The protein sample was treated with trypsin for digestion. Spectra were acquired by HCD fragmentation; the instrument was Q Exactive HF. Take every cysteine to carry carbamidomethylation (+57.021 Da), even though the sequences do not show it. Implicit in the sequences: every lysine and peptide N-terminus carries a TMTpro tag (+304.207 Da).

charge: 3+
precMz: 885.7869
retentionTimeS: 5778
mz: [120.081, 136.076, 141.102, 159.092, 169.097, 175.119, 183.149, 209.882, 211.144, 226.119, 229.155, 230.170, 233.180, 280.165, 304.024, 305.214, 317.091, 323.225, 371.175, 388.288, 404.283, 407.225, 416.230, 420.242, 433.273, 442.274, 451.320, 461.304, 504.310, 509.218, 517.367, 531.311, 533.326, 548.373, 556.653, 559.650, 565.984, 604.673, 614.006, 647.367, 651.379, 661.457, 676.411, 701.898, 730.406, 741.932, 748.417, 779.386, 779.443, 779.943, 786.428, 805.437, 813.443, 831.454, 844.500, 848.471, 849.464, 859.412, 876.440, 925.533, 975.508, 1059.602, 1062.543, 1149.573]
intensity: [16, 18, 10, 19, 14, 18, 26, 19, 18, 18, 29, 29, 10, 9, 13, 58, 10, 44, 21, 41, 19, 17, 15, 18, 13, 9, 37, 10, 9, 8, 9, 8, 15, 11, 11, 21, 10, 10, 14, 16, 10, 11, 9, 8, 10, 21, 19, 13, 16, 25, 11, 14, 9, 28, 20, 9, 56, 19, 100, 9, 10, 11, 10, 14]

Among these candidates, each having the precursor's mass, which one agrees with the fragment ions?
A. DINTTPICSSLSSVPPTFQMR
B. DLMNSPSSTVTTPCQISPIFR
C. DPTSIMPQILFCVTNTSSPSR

Answer: A
How many b and y ions match? 12 for A, 3 for B and 2 for C.

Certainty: 99%
Fragment matches:
ion	m/z
y7	876.440
cleaved tag	305.214
b5	849.464
b5-18	831.454
PIC internal	371.175
y7-17	859.412
b4	748.417
b1	420.242
y1	175.119
b3	647.367
immonium F	120.081
b2	533.326
y10	1149.573
y6	779.386
b7	1059.602
y8	975.508
b4-18	730.406
y9	1062.543